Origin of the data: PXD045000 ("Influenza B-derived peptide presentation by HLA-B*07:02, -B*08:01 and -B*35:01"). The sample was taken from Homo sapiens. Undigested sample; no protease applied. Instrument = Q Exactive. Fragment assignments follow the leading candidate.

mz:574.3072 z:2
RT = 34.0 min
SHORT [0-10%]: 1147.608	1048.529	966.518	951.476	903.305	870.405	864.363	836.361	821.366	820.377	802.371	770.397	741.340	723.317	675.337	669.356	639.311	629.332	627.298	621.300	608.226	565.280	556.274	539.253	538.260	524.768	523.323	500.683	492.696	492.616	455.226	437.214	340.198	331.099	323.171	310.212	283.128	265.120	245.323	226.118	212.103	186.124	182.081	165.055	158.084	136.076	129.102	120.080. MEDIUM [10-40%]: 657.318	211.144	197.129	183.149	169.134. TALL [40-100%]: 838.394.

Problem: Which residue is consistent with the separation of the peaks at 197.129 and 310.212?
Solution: The gap equals 113.083 and corresponds to leucine or isoleucine (L/I), which has a residue mass of 113.084.

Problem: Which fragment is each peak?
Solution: 182.08 (y1), 283.13 (y2), 627.30 (y5), 741.34 (y6), 838.39 (y7), 951.48 (y8), 1048.53 (y9), 524.77 (y9^2), 197.13 (b2), 310.21 (b3), 966.52 (b9), 265.12 (y2-18), 820.38 (y7-18), 821.37 (y7-17), 169.13 (a2), 183.15 (int(PI-28)), 211.14 (int(PI)), 212.10 (int(PN)), 340.20 (int(PNK)), 455.23 (int(PNKD)), 556.27 (int(PNKDT)), 657.32 (int(PNKDTT)), 136.08 (immonium Y)

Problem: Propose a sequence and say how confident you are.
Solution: VPIPNKDTTY, near certain

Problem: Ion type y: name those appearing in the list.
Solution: y1, y2, y5, y6, y7, y8 and y9.

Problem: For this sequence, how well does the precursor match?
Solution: The expected m/z is 574.3033, making the error +6.8 ppm.